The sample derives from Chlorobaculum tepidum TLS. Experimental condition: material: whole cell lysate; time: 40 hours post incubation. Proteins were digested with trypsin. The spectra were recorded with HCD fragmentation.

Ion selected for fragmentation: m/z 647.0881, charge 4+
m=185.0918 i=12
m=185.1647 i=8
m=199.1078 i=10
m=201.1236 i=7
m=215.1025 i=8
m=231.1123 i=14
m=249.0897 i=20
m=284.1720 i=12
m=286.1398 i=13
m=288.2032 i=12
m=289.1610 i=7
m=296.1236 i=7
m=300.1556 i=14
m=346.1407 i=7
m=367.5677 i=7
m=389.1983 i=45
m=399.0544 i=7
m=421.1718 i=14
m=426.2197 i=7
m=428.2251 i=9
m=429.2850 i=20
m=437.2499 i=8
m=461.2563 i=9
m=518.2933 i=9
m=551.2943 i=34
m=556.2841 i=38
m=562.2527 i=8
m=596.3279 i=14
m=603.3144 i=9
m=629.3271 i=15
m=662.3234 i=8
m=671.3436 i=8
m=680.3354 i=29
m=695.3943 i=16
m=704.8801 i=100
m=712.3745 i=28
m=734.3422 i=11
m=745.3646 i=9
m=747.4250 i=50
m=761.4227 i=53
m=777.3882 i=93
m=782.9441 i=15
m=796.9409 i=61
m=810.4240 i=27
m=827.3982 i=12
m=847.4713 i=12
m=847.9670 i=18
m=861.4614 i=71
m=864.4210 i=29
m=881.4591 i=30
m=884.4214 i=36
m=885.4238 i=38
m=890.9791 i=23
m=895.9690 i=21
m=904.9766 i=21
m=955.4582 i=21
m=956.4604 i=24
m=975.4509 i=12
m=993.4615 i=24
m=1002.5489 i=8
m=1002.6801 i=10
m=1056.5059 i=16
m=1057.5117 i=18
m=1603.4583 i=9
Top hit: VIRPITEEERANIAESPENYVR (prob. 0.90)
Chemical formula: C111H181N33O38
Calculated mass: 2584.3245 Da
Intensity explained: 47%
Backbone bonds with an ion: 8 of 21
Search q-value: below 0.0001
Protein match: Acetyltransferase, CysE/LacA/LpxA/NodL family (CT1899, Q8KB90)
Peak assignments:
y(3): 437.2499
y(4): 551.2943
y(5): 680.3354
y(6): 777.3882
y(6)++: 389.1983
y(7): 864.4210
y(8): 993.4615
b(12)++: 704.8801
b(13)++: 761.4227
b(14)++: 796.9409
b(15)++: 861.4614
b(16)++: 904.9766
y(5)-H2O: 662.3234
y(8)-H2O: 975.4509
b(8)-NH3++: 461.2563
b(16)-H2O++: 895.9690
a(2): 185.1647
int SP: 185.0918
Looks chimeric with: M[Oxidation]TTVDGLFTAGDGVGASGHK (3+), giving b(2) 249.0897, y(2) 284.1720, y(4) 428.2251, y(6) 556.2841, y(8) 712.3745, b(7) 734.3422, y(9) 827.3982, y(10) 884.4214, y(11) 955.4582, y(12) 1056.5059